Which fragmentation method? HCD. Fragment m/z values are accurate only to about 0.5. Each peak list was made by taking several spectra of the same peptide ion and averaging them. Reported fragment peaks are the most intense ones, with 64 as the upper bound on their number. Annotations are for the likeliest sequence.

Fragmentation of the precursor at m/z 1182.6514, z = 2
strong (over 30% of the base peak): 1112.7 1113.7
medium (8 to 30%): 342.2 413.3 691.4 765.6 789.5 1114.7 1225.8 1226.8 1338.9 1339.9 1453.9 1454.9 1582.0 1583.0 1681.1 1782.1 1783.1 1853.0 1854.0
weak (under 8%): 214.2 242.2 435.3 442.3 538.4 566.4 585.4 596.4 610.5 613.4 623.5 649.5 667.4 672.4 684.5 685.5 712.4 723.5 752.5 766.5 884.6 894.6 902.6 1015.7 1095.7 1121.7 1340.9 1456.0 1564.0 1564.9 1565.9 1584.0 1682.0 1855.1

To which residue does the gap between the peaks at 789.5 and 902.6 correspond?
Difference 113.1, in line with leucine or isoleucine (L/I) (residue mass 113.1).

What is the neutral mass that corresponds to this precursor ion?
2363.288 Da, obtained as 2 × (m/z − 1.00728).

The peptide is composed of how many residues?
Its length is 24 residues.

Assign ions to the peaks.
1112.7 is y10, 1113.7 is y10 iso1, 789.5 is y7, 1582.0 is y14, 1225.8 is y11, 1583.0 is y14 iso1, 413.3 is b6, 1338.9 is y12, 1226.8 is y11 iso1, 1453.9 is y13, 1853.0 is y17, 1854.0 is y17 iso1, 1339.9 is y12 iso1, 1782.1 is y16, 1454.9 is y13 iso1, 765.6 is b10-H2O, 1783.1 is y16 iso1, 1681.1 is y15, 1564.9 is y14-NH3, 1682.0 is y15 iso1, 902.6 is y8, 214.2 is b3, 684.5 is b9, 667.4 is b9-NH3, 1565.9 is y14-NH3 iso1, 435.3 is y3, 1564.0 is y14-H2O, 1121.7 is b13-H2O, 685.5 is b9 iso1, 1095.7 is y10-NH3, 1015.7 is y9, 672.4 is y6-H2O, 566.4 is b8-NH3, 884.6 is y8-H2O, 894.6 is b11-NH3

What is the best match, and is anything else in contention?
AAAAAGVATVQDLLPLLVPSAMER
How sure: almost certain

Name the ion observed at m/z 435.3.
m/z 435.3 is identified as y3, representing the last 3 residues (MER), charge 1+.

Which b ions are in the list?
b3, b6 and b9.

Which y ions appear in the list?
y3, y7, y8, y9, y10, y11, y12, y13, y14, y15, y16 and y17.